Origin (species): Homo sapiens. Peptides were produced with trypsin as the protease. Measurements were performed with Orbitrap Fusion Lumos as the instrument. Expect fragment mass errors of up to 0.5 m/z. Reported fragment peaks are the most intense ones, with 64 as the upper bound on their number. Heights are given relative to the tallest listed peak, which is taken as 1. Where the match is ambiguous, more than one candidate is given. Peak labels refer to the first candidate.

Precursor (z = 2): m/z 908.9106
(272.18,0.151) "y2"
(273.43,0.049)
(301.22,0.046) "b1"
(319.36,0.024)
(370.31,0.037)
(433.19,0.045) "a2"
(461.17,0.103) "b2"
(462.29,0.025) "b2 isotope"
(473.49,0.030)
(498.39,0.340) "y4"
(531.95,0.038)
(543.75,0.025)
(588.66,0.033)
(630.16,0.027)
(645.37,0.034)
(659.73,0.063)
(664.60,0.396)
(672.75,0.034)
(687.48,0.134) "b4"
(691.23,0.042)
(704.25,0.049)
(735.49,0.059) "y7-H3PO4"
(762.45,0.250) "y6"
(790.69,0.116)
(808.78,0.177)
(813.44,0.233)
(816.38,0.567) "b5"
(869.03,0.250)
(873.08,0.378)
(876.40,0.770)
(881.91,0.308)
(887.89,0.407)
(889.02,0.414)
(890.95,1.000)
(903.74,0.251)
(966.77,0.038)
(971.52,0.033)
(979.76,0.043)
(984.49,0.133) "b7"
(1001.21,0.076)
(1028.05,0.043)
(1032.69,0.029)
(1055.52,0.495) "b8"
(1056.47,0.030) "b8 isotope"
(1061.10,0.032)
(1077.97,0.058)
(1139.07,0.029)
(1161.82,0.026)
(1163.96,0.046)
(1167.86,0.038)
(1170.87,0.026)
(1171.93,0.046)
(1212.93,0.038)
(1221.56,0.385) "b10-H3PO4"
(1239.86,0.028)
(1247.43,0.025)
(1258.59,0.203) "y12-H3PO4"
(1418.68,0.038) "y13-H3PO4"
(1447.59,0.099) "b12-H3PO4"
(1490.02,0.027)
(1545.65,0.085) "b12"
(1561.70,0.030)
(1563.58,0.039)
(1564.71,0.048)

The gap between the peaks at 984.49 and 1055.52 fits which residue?
The spacing comes out at 71.03. That corresponds to alanine (A), residue mass 71.04.

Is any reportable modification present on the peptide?
Yes; a TMT 6/10/11-plex tag on the N-terminus, carbamidomethylation on C2 and phosphorylation on S10.

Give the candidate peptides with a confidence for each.
(+229.16)-AC(+57.02)PEEPAAPS(+79.97)PEPR
Match confidence: 0.99

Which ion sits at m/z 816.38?
For m/z 816.38, the assignment is b5: the first 5 residues (ACPEE), charge 1+.

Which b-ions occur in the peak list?
b1, b2, b4, b5, b7, b8 and b12.

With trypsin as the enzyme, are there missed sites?
No site was missed.

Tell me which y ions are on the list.
y2, y4 and y6.